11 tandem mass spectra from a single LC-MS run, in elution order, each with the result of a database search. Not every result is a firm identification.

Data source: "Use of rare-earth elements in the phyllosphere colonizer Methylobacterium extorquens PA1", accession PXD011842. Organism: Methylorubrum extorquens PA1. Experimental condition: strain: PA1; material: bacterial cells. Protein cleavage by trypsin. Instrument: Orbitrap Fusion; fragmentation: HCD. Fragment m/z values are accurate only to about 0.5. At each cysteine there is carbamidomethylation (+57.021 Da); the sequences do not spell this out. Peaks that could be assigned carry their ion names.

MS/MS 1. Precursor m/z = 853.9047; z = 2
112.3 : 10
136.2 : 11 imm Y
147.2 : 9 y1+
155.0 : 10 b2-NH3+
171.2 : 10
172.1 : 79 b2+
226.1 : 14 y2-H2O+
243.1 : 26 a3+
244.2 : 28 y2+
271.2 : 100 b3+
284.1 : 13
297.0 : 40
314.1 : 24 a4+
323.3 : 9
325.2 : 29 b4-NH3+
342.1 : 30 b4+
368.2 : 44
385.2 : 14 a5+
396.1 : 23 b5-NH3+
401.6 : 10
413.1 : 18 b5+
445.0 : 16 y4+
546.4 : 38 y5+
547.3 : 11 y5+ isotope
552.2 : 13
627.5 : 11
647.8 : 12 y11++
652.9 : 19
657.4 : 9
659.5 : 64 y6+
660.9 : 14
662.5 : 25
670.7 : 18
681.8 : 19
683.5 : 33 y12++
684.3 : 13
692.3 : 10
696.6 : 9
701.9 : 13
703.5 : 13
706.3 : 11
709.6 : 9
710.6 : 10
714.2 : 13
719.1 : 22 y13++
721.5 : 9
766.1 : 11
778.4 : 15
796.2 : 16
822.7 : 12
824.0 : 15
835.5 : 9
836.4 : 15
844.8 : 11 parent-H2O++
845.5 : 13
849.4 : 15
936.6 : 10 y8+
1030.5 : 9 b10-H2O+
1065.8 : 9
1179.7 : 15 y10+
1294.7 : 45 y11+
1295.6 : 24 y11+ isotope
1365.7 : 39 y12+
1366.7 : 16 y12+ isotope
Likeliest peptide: GNVAAN(deam)DQNYLTSNPK 0.80; else GNVAANDQ(deam)NYLTSNPK 0.10

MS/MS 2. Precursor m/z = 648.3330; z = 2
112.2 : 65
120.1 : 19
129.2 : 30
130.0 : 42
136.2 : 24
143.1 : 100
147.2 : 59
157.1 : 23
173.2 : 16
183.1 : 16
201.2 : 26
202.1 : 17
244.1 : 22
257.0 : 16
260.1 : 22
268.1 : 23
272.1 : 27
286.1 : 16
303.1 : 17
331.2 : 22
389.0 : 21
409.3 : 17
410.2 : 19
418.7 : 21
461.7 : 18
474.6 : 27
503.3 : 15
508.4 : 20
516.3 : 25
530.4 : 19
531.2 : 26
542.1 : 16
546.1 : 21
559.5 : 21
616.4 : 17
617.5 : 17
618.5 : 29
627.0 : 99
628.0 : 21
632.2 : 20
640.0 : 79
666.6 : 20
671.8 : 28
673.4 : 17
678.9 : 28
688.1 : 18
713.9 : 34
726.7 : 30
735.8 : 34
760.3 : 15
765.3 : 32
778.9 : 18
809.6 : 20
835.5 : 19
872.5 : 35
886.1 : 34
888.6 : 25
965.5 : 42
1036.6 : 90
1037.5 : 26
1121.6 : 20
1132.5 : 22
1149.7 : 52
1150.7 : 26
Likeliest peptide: unknown

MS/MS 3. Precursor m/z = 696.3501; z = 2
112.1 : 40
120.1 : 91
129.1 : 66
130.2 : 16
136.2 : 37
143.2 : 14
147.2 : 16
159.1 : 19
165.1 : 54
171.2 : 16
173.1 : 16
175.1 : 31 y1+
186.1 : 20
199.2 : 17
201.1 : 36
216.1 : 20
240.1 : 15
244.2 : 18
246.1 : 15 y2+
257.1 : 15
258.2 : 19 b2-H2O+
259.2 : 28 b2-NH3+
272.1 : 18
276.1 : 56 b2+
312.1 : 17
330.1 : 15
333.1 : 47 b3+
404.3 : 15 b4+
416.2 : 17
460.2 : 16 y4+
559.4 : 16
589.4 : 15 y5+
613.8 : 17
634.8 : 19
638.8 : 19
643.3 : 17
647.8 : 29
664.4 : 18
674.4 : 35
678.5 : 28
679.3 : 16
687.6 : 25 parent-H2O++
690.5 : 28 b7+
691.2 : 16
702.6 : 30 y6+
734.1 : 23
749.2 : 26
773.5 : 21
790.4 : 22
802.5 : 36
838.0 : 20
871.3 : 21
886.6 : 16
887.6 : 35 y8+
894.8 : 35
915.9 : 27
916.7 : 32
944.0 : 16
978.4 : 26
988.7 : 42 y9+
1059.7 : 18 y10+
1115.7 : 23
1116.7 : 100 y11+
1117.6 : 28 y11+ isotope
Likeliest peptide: FQGATGQLEN(deam)VAR 0.95
Molecular formula: C59H94N18O21
Precursor mass error: +1.1 ppm
Source protein: Large ribosomal subunit protein uL29 (rpmC, A0A1S1P9L8)
Location: 34-46

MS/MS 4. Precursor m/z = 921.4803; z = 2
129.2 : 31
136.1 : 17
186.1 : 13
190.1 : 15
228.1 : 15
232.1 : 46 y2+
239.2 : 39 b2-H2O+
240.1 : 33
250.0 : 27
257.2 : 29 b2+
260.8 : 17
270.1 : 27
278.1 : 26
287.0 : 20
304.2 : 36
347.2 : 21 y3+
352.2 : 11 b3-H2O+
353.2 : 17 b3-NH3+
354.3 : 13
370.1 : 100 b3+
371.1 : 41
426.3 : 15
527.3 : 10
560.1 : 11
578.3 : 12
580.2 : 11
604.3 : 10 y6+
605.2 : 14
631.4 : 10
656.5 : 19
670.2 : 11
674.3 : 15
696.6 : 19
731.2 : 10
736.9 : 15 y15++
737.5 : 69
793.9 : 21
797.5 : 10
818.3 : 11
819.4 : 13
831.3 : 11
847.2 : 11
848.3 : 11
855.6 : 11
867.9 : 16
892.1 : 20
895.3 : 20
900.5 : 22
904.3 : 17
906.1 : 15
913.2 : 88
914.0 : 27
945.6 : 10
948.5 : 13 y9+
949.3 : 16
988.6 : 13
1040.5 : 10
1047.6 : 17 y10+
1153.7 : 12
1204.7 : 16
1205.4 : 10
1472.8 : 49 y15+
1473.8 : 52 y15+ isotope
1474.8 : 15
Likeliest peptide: QKIPGDGVVTGWGTVN(deam)GR 0.99
Molecular formula: C80H128N24O26
Precursor mass error: +1.6 ppm

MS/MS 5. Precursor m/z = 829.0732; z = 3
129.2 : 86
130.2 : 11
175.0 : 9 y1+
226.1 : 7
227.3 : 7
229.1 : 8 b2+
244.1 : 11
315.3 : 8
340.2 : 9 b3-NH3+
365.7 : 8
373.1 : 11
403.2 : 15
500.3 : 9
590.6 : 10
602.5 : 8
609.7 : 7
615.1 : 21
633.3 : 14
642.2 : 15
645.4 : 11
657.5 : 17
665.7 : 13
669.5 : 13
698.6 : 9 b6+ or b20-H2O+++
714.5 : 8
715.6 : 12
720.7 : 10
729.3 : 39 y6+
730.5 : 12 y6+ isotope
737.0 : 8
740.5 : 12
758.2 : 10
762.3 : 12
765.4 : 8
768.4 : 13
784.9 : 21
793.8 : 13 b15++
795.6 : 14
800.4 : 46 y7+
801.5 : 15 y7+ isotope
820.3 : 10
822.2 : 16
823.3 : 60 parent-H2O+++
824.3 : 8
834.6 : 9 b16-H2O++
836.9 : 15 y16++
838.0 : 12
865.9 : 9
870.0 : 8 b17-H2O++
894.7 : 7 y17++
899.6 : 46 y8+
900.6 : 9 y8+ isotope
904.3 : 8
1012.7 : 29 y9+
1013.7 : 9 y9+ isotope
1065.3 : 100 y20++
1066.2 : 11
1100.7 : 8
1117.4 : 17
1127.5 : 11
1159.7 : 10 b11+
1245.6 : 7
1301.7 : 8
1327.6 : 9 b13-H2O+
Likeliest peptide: EVKPEDN(deam)GFAAADKLVAPCPAER 0.98
Molecular formula: C107H169N29O37S
Precursor mass error: +0.9 ppm
Source protein: Phosphomethylpyrimidine synthase (thiC, A0AAX3WLL3)
Location: 98-120

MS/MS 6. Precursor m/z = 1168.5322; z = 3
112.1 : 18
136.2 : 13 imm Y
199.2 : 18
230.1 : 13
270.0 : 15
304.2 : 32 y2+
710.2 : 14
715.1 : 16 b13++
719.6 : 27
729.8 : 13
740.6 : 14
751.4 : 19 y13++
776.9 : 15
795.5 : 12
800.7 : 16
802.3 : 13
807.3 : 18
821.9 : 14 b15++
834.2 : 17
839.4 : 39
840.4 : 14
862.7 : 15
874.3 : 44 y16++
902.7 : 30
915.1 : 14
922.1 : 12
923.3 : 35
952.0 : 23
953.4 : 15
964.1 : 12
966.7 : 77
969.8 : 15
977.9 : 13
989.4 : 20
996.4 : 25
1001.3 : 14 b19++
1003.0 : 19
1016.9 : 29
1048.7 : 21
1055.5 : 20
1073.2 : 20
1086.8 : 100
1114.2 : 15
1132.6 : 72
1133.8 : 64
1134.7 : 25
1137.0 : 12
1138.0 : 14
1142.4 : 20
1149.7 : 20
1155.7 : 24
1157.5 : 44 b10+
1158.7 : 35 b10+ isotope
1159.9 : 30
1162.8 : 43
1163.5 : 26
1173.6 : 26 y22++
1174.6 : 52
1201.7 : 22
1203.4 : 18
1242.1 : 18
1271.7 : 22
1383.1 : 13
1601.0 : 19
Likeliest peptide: MDREPQITADSALVNDASSTGFSQGYEGRDER selected as M+1 0.55; else other 0.45

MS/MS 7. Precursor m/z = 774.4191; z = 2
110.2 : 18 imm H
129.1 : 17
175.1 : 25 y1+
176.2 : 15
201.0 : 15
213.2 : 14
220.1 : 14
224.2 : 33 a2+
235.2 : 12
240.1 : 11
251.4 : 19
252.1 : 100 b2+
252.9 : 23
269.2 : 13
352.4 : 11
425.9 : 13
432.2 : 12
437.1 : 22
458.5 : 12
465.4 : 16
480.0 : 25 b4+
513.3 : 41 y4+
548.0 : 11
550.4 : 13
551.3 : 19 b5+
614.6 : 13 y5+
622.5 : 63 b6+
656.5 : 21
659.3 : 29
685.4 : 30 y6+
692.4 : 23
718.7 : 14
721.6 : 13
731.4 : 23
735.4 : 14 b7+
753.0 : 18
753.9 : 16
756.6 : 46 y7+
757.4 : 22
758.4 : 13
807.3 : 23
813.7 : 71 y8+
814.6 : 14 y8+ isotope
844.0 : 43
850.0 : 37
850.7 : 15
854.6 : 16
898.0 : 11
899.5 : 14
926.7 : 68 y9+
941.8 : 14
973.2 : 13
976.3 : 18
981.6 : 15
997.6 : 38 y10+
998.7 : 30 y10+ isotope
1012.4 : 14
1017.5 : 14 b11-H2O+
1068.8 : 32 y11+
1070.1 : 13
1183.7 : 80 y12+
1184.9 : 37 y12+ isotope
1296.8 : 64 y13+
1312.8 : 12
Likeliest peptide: (carb)-AHLDAALGAATPIQR 0.80; else other 0.20

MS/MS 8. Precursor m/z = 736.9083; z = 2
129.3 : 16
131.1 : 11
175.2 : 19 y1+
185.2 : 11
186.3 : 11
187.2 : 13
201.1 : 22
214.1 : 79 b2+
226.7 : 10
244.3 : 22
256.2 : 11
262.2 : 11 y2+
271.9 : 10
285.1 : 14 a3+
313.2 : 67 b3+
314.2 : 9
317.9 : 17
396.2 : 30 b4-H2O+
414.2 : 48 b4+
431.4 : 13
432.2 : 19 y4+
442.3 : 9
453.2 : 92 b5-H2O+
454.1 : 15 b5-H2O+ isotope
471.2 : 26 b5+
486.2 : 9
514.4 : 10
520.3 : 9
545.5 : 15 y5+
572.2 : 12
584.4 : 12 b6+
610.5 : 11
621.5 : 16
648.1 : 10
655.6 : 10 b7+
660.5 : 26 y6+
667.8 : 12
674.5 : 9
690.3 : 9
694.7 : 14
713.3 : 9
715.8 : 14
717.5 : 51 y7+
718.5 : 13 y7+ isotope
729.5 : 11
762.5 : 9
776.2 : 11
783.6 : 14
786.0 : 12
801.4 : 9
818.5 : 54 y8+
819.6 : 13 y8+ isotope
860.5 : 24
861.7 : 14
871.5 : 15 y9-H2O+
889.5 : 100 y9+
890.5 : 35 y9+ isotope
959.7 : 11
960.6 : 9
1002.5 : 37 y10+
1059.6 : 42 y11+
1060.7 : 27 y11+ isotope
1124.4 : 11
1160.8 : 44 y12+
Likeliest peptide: (carb)-GIVTGIATGDLGISR 0.90
Molecular formula: C62H109N19O22
Precursor mass error: +1.8 ppm

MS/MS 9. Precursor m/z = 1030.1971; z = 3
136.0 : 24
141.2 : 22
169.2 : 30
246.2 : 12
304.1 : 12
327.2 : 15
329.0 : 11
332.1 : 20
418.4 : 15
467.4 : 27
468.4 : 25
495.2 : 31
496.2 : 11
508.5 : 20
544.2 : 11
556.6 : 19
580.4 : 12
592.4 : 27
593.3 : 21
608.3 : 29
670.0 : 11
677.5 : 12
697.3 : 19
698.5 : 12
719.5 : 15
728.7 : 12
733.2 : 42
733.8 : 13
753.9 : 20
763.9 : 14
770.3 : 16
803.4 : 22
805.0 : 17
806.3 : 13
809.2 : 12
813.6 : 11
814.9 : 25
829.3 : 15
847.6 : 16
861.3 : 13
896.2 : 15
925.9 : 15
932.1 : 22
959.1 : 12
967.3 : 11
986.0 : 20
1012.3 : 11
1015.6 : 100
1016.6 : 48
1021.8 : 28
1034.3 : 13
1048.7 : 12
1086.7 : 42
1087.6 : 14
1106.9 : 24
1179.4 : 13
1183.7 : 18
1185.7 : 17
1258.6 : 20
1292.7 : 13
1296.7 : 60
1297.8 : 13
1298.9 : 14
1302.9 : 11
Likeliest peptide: not identified

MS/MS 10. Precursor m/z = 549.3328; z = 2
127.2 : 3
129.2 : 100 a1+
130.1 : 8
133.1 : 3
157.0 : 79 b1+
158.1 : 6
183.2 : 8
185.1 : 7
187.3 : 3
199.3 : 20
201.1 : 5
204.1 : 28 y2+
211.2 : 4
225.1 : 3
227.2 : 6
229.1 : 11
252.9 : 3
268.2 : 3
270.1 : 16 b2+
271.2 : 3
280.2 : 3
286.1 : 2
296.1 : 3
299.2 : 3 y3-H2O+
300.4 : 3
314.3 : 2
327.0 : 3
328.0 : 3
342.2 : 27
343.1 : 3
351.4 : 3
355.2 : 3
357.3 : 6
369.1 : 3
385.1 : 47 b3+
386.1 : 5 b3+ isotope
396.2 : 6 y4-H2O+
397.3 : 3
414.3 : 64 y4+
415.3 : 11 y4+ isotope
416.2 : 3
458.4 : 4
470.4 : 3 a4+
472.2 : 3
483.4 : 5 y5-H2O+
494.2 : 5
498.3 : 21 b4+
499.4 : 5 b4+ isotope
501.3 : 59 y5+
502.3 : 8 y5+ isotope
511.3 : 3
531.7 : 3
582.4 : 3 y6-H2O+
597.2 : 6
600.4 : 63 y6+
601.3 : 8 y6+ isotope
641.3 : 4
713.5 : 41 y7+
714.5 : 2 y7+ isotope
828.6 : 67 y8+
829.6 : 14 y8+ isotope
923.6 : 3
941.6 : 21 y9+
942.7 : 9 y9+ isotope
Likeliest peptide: (carb)-IIDIVSPIGK 0.90
Molecular formula: C50H88N12O15
Precursor mass error: +1.7 ppm
Source protein: Transcription termination factor Rho (rho, A0A2N9AUW6)
Location: 230-239

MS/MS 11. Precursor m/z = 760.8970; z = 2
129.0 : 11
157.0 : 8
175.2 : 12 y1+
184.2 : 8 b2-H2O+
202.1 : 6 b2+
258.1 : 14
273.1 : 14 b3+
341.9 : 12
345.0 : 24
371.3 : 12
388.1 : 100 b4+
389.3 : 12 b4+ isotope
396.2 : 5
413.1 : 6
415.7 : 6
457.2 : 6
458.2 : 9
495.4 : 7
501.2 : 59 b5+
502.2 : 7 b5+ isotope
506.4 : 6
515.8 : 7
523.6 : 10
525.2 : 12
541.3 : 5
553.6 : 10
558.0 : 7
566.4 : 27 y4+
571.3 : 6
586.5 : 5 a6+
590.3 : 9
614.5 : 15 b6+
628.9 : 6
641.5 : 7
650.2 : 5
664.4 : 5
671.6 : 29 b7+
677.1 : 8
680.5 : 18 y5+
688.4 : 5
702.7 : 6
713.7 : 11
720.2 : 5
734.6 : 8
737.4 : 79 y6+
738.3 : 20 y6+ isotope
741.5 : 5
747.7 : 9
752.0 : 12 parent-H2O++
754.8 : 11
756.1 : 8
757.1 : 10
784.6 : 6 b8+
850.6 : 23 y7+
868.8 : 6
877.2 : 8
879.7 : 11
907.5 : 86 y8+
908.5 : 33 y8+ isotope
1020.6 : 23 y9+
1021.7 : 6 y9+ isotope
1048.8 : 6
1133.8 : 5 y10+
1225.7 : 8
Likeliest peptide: (carb)-SAADLIGLGNPFFR 0.90
Molecular formula: C69H105N19O20
Precursor mass error: +0.7 ppm
Source protein: 8-amino-7-oxononanoate synthase (rkpG, A0A1S1P5A9)
Location: 61-74